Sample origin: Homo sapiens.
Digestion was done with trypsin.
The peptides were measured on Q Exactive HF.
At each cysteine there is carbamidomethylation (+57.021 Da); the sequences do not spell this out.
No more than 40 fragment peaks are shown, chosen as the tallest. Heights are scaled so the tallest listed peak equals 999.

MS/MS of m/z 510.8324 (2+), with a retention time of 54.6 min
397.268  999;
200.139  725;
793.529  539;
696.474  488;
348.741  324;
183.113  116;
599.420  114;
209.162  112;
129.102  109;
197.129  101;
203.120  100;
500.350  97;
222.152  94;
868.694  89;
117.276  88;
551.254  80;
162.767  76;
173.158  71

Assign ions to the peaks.
397.27 y7^2+ | 200.14 a2 | 793.53 y7 | 696.47 y6 | 348.74 y6^2+ | 599.42 y5 | 197.13 int. PV | 500.35 y4

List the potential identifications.
NLPPVLLVR (99%)

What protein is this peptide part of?
Solute carrier family 12 member 1 (SLC12A1, Q13621), residues 1080 to 1088.

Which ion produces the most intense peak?
m/z 397.268 is due to y7^2+, that is, the last 7 residues (PPVLLVR), charge 2+.

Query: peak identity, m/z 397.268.
m/z 397.268 represents y7^2+, namely the last 7 residues (PPVLLVR), charge 2+.

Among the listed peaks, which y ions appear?
y4, y5, y6 and y7.